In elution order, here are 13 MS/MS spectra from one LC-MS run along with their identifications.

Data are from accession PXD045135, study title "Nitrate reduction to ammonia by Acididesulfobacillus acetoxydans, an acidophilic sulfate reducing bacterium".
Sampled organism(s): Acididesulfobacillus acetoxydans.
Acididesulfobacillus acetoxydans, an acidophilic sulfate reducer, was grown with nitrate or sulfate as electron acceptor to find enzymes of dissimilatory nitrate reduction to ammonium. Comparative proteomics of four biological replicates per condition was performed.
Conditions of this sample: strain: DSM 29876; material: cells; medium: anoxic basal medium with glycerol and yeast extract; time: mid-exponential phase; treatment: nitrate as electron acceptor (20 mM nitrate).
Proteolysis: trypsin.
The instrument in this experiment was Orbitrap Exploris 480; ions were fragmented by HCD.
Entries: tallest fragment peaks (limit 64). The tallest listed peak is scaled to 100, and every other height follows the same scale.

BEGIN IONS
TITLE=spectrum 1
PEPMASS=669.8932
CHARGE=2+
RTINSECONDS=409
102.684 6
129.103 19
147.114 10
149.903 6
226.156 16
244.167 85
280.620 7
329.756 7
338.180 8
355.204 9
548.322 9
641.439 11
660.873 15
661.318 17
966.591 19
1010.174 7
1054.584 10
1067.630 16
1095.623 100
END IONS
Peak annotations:
* 129.103 = y1-H2O
* 147.114 = y1
* 226.156 = y2-H2O
* 244.167 = y2
* 355.204 = y3-H2O
* 548.322 = b10(2+)
* 966.591 = b9
* 1054.584 = y10
* 1067.630 = a10
* 1095.623 = b10
Best match: KRPLVTEAAEPK (90%)
Explained intensity: 78%
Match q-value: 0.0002

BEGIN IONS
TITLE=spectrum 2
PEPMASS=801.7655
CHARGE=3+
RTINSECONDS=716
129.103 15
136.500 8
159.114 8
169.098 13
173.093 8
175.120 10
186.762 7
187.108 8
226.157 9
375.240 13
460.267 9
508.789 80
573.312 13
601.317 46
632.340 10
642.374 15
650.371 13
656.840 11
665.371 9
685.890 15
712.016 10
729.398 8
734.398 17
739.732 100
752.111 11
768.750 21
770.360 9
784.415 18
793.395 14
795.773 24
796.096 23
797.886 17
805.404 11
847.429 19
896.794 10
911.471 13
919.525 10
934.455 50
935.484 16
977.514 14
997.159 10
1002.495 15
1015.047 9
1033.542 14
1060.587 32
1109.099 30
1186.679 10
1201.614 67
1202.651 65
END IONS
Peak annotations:
* 159.114 = a2
* 169.098 = b2-H2O
* 175.120 = y1
* 187.108 = b2
* 226.157 = internal-PK
* 375.240 = y3
* 601.317 = y12(2+)
* 632.340 = y6
* 650.371 = b13(2+)
* 656.840 = y13-NH3(2+)
* 665.371 = b6
* 685.890 = b14(2+)
* 739.732 = y22(3+)
* 784.415 = y16-NH3(2+)
* 795.773 = prec-H2O(3+)
* 796.096 = prec-NH3(3+)
* 847.429 = y8
* 934.455 = y9
* 977.514 = b10
* 1015.047 = b21(2+)
* 1033.542 = y10
* 1060.587 = y21(2+)
* 1109.099 = y22(2+)
* 1201.614 = y12
* 1202.651 = b12
Best match: VSPPQRPGASPKPAVSSQAADSLR (90%)
Explained intensity: 64%
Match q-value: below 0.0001

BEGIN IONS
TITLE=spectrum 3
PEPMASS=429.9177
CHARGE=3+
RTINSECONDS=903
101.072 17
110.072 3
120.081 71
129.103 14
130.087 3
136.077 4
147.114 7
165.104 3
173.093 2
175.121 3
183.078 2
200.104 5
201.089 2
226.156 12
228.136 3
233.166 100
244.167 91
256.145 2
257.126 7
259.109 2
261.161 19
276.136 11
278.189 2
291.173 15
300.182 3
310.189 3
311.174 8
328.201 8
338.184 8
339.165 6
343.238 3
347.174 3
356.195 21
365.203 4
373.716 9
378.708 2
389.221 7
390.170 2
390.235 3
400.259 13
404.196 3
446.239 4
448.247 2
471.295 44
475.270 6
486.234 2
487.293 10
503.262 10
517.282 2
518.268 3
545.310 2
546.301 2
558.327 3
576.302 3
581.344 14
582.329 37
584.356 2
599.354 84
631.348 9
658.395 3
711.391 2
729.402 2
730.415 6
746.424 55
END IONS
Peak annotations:
* 129.103 = y1-H2O
* 130.087 = y1-NH3
* 136.077 = immonium Y
* 147.114 = y1
* 226.156 = b2
* 389.221 = b3
* 390.235 = y4
* 487.293 = y5
* 518.268 = b4
* 558.327 = y6
* 631.348 = b5
* 730.415 = b6
Best match: KPYELVAPVSGK (90%)
Explained intensity: 10%
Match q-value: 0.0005
Likely co-fragmented peptide: LFQAGVPK (2+, m/z 430.26): y2 244.167, b2 261.161, y3 343.238, y4 400.259, y5 471.295, b5 517.282, y6 599.354, y7 746.424

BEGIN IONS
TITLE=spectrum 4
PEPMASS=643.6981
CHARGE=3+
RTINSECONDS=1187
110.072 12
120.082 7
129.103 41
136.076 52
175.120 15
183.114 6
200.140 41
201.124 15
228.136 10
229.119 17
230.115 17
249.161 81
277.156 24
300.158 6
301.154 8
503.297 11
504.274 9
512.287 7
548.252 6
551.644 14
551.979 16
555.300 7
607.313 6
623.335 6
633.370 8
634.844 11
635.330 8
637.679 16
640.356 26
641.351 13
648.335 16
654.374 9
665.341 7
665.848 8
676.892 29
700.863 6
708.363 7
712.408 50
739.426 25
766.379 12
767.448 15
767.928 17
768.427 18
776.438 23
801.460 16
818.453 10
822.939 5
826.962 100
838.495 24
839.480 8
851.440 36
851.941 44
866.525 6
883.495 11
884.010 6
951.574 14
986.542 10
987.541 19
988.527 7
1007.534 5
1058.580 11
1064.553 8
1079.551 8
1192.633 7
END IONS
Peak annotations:
* 110.072 = immonium H
* 136.076 = immonium Y
* 175.120 = y1
* 183.114 = internal-LS-H2O
* 201.124 = internal-LS
* 230.115 = internal-TQ
* 249.161 = a2
* 277.156 = b2
* 301.154 = internal-TQA
* 503.297 = y4
* 551.644 = y15(3+)
* 551.979 = y15(3+)+i
* 623.335 = y5-NH3
* 633.370 = y11(2+)
* 640.356 = y5
* 676.892 = y12(2+)
* 712.408 = y13(2+)
* 739.426 = y6
* 767.928 = y14-NH3(2+)
* 768.427 = y14-NH3(2+)+i
* 776.438 = y14(2+)
* 818.453 = y15-NH3(2+)
* 826.962 = y15(2+)
* 838.495 = y7
* 951.574 = y8
Best match: YITQASGEKLVVHQLSR (99%)
Explained intensity: 56%
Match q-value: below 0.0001
Likely co-fragmented peptide: IRGNNVLVGPAAVEHLDR (3+, m/z 644.03): b5 555.300, b6 654.374, b8 866.525, y9 1007.534, y10 1064.553

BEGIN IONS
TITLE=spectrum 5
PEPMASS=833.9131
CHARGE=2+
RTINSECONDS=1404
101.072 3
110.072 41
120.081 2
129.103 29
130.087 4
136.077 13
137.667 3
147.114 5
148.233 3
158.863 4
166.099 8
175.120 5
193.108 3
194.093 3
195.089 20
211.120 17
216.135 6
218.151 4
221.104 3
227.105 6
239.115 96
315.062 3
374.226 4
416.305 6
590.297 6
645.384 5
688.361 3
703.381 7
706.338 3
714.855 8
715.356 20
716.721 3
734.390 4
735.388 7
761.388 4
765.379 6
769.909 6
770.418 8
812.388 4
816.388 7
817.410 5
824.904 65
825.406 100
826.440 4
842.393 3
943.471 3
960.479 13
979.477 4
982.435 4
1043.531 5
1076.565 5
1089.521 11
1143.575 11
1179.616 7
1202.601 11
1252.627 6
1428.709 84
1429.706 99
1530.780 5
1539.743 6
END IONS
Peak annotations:
* 101.072 = immonium Q
* 110.072 = immonium H
* 175.120 = y1
* 211.120 = a2
* 221.104 = b2-H2O
* 227.105 = internal-PE
* 239.115 = b2
* 590.297 = y6
* 703.381 = y7
* 706.338 = y13-NH3(2+)
* 714.855 = y13(2+)
* 765.379 = y14(2+)
* 824.904 = prec-H2O(2+)
* 825.406 = prec-NH3(2+)
* 960.479 = y9
* 1089.521 = y10
* 1202.601 = y11
* 1428.709 = y13
* 1429.706 = y13+i
Best match: HTPEIEQELSEAAGR (99%)
Explained intensity: 69%
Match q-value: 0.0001

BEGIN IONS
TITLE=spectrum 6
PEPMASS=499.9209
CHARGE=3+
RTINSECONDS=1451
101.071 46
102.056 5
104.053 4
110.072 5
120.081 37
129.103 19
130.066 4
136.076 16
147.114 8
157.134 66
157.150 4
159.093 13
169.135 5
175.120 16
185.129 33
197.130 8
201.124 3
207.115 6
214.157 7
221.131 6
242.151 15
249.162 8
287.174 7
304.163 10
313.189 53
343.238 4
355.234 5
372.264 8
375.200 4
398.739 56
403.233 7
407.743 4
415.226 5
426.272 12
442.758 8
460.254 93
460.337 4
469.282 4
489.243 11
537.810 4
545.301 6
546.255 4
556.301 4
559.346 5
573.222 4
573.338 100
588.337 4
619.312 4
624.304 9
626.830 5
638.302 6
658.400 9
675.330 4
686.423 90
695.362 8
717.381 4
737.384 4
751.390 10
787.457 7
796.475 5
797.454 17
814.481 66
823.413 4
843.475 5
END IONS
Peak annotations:
* 101.071 = immonium Q
* 102.056 = immonium E
* 120.081 = immonium F
* 136.076 = immonium Y
* 159.093 = immonium W
* 175.120 = y1
* 375.200 = y3
* 489.243 = y4
* 675.330 = y5
* 695.362 = b5
* 823.413 = b6
Best match: FRYLDQWNEAR (90%)
Explained intensity: 16%
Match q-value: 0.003
Likely co-fragmented peptide: ALQILGVER (2+, m/z 499.81): b2 185.129, y2 304.163, b3 313.189, y3 403.233, b4 426.272, y4 460.254, y5 573.338, y6 686.423, y7 814.481

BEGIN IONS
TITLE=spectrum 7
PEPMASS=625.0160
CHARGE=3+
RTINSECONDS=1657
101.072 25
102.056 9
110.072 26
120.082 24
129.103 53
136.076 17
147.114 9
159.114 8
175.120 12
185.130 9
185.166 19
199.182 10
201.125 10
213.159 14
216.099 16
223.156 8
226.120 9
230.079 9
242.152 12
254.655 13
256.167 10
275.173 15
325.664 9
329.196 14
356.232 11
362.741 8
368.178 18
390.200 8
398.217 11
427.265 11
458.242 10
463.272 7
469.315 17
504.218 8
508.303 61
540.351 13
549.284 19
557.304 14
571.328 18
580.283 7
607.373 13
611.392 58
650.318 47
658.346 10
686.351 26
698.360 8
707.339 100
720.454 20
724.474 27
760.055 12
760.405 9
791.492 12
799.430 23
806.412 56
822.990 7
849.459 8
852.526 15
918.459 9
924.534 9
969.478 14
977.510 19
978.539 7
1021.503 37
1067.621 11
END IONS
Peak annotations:
* 101.072 = immonium Q
* 129.103 = y1-H2O
* 136.076 = immonium Y
* 147.114 = y1
* 185.130 = internal-LA
* 216.099 = internal-QS
* 226.120 = b2-NH3
* 242.152 = internal-LQ
* 256.167 = internal-LAA
* 275.173 = y3
* 325.664 = y6(2+)
* 356.232 = b3
* 362.741 = b7(2+)
* 390.200 = y4
* 469.315 = b4
* 540.351 = b5
* 611.392 = b6
* 650.318 = y6
* 658.346 = y13-H2O(2+)
* 707.339 = y7
* 724.474 = b7
* 806.412 = y8
* 852.526 = b8
* 1021.503 = y10
* 1067.621 = b10
Best match: NKLLAALQSQVGPYDAGK (99%)
Explained intensity: 52%
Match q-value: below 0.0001

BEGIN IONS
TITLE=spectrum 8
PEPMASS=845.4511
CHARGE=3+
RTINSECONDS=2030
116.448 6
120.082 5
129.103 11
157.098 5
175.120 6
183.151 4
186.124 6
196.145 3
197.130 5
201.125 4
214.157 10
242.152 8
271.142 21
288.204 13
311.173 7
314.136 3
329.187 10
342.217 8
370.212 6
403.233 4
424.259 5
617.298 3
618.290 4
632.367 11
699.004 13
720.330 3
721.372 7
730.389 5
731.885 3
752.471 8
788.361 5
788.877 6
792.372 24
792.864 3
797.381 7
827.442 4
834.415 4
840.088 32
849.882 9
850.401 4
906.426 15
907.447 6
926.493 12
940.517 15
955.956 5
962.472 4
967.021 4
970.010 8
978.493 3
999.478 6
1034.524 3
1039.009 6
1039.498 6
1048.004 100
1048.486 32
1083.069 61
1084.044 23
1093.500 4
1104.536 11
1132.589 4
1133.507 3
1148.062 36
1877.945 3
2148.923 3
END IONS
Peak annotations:
* 129.103 = a2
* 157.098 = b2
* 175.120 = y1
* 271.142 = b3
* 288.204 = y2
* 311.173 = internal-NVP
* 314.136 = internal-PES
* 342.217 = a4
* 370.212 = b4
* 403.233 = y3
* 926.493 = y16(2+)
* 970.010 = y17(2+)
* 1034.524 = y18(2+)
* 1083.069 = y19(2+)
* 1132.589 = y20(2+)
Best match: GVNVPESPIELPAVTERDIDDIR (90%)
Explained intensity: 26%
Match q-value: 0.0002

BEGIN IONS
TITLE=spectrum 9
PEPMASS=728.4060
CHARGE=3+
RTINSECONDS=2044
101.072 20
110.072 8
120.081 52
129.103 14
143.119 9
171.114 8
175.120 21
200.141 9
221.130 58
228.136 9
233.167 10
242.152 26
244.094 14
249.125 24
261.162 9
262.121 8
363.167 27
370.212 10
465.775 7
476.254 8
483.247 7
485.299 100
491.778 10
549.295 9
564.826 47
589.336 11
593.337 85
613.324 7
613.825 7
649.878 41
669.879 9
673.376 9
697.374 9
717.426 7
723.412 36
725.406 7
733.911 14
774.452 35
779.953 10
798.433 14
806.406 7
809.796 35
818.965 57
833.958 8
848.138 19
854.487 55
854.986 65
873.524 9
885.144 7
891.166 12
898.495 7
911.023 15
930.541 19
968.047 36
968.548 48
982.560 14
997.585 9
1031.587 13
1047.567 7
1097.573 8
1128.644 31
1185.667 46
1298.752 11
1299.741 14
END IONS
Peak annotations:
* 101.072 = immonium Q
* 120.081 = immonium F
* 175.120 = y1
* 221.130 = a2
* 242.152 = internal-LAG
* 249.125 = b2
* 363.167 = b3
* 370.212 = internal-AGLQ
* 476.254 = b4
* 485.299 = y4
* 669.879 = y12(2+)
* 697.374 = y6
* 725.406 = y13-NH3(2+)
* 733.911 = y13(2+)
* 818.965 = y15(2+)
* 854.487 = y16(2+)
* 854.986 = y16(2+)+i
* 911.023 = y17(2+)
* 968.047 = y18(2+)
* 968.548 = y18(2+)+i
Best match: TFNLAGLQTSNLIIPDPGRR (90%)
Explained intensity: 48%
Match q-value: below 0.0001

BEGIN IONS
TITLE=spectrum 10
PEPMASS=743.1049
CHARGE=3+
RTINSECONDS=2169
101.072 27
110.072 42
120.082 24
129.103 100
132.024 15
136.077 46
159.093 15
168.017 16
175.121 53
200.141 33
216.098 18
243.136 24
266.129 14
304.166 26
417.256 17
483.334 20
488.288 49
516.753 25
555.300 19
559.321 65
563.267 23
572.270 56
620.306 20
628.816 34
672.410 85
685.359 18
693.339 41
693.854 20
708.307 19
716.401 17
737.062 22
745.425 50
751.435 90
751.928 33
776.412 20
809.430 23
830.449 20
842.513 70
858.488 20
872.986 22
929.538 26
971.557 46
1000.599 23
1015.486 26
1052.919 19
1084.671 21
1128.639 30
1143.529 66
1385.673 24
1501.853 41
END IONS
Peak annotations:
* 101.072 = immonium Q
* 136.077 = immonium Y
* 175.121 = y1
* 200.141 = b2
* 483.334 = b5
* 745.425 = y6
* 751.435 = y13(2+)
* 858.488 = y7
* 872.986 = y16(2+)
* 929.538 = y8
* 1000.599 = y9
* 1128.639 = y10
* 1501.853 = y13
Best match: AKIAVGSVPIYQAAIEAIEKR (90%)
Explained intensity: 29%
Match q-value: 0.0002

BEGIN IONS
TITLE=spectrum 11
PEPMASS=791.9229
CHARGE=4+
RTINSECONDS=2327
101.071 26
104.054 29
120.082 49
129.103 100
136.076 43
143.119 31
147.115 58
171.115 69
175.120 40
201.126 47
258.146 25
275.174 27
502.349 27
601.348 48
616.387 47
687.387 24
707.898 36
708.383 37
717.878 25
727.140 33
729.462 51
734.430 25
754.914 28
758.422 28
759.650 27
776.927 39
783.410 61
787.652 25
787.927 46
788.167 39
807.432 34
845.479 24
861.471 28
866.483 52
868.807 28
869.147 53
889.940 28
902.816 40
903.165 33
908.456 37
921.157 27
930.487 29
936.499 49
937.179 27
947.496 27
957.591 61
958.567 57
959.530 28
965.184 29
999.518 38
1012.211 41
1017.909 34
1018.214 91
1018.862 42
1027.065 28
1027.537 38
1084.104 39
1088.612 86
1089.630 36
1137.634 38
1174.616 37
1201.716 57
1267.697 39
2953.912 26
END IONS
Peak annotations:
* 101.071 = immonium Q
* 104.054 = immonium M
* 120.082 = immonium F
* 129.103 = y1-H2O
* 143.119 = a2
* 147.115 = y1
* 171.115 = b2
* 258.146 = y2-NH3
* 275.174 = y2
* 502.349 = y4
* 601.348 = y10(2+)
* 616.387 = y5
* 708.383 = b14-H2O(2+)
* 729.462 = y6
* 758.422 = y20(3+)
* 807.432 = y14-NH3(2+)
* 866.483 = y15(2+)
* 957.591 = y8
* 965.184 = y26(3+)
* 1088.612 = y9
* 1201.716 = y10
Best match: IGTSTGDFLGDKQLTQETALMDLINKVQK (90%)
Explained intensity: 38%
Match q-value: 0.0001

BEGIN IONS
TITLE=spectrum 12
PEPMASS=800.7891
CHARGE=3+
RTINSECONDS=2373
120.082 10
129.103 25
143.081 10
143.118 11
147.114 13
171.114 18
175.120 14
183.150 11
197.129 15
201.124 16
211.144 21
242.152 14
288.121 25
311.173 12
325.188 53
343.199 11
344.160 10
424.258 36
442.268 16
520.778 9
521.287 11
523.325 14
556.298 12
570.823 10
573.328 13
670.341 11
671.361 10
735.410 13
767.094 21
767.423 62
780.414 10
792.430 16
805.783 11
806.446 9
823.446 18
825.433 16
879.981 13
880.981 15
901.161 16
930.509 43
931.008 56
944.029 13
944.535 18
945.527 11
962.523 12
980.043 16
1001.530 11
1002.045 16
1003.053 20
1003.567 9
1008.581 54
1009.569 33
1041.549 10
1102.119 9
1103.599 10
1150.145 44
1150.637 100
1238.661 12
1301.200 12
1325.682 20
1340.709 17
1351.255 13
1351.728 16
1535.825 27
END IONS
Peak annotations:
* 143.118 = a2
* 171.114 = b2
* 175.120 = y1
* 242.152 = b3
* 325.188 = b4-H2O
* 343.199 = b4
* 424.258 = b5-H2O
* 442.268 = b5
* 523.325 = b6-H2O
* 930.509 = y16(2+)
* 931.008 = y16(2+)+i
* 980.043 = y17(2+)
* 1238.661 = y10
* 1325.682 = y11
* 1535.825 = y13
Best match: LGATVVPINPLSTEPELLHIMR (99%)
Explained intensity: 29%
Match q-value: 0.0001

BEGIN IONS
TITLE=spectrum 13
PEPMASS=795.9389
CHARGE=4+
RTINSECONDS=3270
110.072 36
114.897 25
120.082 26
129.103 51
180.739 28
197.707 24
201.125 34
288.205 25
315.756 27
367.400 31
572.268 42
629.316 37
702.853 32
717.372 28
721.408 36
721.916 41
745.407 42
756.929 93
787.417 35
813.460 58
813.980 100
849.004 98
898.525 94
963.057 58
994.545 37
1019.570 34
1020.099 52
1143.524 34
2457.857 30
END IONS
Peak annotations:
* 288.205 = y2
* 572.268 = b10(2+)
* 721.408 = y13(2+)
* 721.916 = y13(2+)+i
* 756.929 = y14(2+)
* 813.460 = y15(2+)
* 849.004 = y16(2+)
* 898.525 = y17(2+)
* 963.057 = y18(2+)
* 1019.570 = y19(2+)
* 1143.524 = b10
Best match: LTTREPDDSQLEVALAALERVLASGQELR (90%)
Explained intensity: 48%
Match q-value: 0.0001